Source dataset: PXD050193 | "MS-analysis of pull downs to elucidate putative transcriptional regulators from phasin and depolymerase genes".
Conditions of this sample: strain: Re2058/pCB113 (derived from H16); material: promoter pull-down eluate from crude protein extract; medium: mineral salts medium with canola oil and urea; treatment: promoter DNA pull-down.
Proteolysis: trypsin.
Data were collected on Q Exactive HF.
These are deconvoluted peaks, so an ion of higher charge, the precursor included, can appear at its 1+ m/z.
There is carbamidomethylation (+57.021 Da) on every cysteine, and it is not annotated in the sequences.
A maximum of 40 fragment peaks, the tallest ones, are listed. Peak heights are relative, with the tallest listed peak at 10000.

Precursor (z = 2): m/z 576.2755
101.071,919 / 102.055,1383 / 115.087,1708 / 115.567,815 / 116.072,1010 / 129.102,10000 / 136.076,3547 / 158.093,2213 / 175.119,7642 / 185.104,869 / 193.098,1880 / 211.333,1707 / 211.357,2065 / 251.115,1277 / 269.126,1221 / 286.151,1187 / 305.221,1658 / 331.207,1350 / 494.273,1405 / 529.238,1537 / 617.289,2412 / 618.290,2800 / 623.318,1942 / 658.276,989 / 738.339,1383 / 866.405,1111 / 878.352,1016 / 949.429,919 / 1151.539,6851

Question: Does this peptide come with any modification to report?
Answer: No reportable modification.

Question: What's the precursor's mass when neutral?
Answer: Neutral mass: 1150.536 Da; formula: (m/z − 1.00728) × 2.

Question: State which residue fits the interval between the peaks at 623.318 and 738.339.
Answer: Gap: 115.021 | Match: aspartate (D) | Residue mass: 115.027

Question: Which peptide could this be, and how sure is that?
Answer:
  ERQDEYGVR (confident, 99%)

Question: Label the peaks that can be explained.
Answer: {"y1": 175.119, "y3": 331.207, "y4": 494.273, "y5": 623.318, "y6": 738.339, "y7": 866.405, "b2": 286.151, "b4": 529.238, "b5": 658.276, "b7": 878.352, "y1-NH3": 158.093, "b2-NH3": 269.126, "a1": 102.055, "precursor": 1151.539, "Imm-Q": 101.071, "Imm-Y": 136.076}

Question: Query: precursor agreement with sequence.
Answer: We calculate m/z 576.2756, so the error is -0.2 ppm.

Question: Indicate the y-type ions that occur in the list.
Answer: y1, y3, y4, y5, y6 and y7.

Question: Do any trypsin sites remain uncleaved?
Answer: Uncut after R2; total 1.